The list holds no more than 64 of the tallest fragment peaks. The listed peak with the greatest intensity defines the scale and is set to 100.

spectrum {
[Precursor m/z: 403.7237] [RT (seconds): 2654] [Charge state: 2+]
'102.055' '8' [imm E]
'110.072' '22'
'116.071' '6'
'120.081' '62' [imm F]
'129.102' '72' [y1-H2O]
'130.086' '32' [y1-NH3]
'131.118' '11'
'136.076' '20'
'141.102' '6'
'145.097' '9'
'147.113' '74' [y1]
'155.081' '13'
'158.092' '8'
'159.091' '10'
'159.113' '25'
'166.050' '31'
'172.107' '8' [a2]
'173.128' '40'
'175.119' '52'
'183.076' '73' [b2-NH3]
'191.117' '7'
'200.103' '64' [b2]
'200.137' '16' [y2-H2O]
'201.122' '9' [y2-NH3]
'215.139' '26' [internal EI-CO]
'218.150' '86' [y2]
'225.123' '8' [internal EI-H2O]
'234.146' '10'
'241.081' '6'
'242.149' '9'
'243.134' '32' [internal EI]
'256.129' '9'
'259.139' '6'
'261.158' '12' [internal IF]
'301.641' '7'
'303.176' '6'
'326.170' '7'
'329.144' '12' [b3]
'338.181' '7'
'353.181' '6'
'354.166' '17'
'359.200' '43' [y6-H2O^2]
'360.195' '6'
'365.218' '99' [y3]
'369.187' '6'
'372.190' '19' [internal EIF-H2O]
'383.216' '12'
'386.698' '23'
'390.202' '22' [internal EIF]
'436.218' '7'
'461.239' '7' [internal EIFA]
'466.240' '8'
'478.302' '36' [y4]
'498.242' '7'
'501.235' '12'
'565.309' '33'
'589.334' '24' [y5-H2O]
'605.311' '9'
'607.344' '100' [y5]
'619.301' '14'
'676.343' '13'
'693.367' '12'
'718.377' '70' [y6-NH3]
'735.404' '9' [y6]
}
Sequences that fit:
  AQEIFAK	confident, 99%
Formula: C37H59N9O11
Intensity explained: 67%
Bonds covered: 6 of 6
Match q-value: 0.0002
From protein: Voltage-dependent calcium channel subunit alpha-2/delta-1 (Cacna2d1, O08532)
Residues: 369-375
Observed mass: 805.433 Da

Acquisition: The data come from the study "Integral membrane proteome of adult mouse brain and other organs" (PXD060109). Derived from Mus musculus. Recorded for this sample: genotype: wild type; material: forebrain; extract: integral membrane fraction (carbonate-extracted); time: adult. Digested with trypsin.